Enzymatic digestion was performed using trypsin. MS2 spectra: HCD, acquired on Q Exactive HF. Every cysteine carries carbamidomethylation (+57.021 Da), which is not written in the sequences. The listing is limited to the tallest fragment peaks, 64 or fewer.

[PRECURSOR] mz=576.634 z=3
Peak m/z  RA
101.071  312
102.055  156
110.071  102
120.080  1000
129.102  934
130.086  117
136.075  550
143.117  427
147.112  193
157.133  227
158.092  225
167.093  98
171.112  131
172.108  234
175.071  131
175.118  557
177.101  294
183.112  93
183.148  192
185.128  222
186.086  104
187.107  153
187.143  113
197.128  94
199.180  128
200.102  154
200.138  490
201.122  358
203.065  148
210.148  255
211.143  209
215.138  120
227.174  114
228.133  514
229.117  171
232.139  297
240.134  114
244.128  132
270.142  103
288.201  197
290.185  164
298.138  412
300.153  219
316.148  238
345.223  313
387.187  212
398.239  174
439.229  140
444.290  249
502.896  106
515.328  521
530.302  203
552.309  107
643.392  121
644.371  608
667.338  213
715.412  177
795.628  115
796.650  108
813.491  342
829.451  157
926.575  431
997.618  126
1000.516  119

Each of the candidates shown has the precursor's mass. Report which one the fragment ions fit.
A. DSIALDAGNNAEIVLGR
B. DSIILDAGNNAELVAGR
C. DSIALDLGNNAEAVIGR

Chosen: C (DSIALDLGNNAEAVIGR).

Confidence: 99%
Peak identities:
immonium E 102.055
y1-17 158.092
a2 175.071
y1 175.118
b2 203.065
y2 232.139
b3-18 298.138
internal ALD 300.153
b3 316.148
y3 345.223
b4 387.187
y4 444.290
y5 515.328
y6 644.371
y7 715.412
y8 829.451
y10 1000.516